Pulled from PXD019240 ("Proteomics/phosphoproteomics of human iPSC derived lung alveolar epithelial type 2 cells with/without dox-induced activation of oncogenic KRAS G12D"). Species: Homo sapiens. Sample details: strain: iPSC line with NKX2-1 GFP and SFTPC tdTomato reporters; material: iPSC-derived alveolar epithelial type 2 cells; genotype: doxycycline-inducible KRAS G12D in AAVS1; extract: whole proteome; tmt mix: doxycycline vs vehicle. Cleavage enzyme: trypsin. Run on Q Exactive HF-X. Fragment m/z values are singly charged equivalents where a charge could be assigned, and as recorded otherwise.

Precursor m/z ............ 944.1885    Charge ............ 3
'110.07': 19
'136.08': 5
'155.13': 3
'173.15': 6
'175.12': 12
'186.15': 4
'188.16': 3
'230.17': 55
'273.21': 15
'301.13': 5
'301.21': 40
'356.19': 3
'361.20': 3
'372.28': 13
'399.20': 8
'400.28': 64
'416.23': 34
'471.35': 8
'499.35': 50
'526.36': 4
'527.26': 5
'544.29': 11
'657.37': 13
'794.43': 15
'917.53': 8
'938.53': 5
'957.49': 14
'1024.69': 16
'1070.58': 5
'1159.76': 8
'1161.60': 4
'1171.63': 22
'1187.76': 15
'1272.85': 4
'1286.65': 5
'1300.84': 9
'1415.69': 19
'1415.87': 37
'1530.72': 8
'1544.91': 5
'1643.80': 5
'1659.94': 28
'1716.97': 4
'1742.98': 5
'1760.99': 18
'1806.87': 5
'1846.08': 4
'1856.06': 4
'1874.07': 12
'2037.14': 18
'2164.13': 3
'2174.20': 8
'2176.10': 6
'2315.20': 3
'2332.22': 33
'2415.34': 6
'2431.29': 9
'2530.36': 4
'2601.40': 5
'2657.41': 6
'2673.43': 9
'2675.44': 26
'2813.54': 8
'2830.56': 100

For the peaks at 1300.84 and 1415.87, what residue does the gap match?
The gap is 115.03, which matches aspartate (D), residue mass 115.03.

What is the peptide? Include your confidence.
(+229.16)-AVVPAK(+229.16)YLDEDTIYHLQPSGR (confidence 99%)

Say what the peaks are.
mz,ion
110.07,Imm-H
136.08,Imm-Y
175.12,y1
230.17,whole tag
273.21,a1
301.13,int. YH
301.21,b1
372.28,a2
399.20,y4-NH3
400.28,b2
416.23,y4
471.35,a3
499.35,b3
526.36,int. PAK(+229.16)
527.26,y5-NH3
544.29,y5
657.37,y6
794.43,y7
917.53,int. PAK(+229.16)YLD
957.49,y8
1024.69,b6
1070.58,y9
1159.76,a7
1171.63,y10
1187.76,b7
1272.85,a8
1286.65,y11
1300.84,b8
1415.69,y12
1415.87,b9
1530.72,y13
1544.91,b10
1643.80,y14
1659.94,b11
1742.98,b12-H2O
1760.99,b12
1806.87,y15
1846.08,a13
1856.06,b13-H2O
1874.07,b13
2037.14,b14
2164.13,y16
2174.20,b15
2315.20,y18-NH3
2332.22,y18
2415.34,b17
2431.29,y19
2530.36,y20
2830.56,precursor

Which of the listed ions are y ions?
y1, y4, y5, y6, y7, y8, y9, y10, y11, y12, y13, y14, y15, y16, y18, y19 and y20.

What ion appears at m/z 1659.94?
m/z 1659.94 is assigned as b11, that is, the first 11 residues (AVVPAKYLDED), charge 1+.

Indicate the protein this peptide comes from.
S-adenosylmethionine synthase isoform type-2 (MAT2A, P31153), residues 229 to 249.

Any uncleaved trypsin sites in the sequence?
1, on the C-terminal side of K6.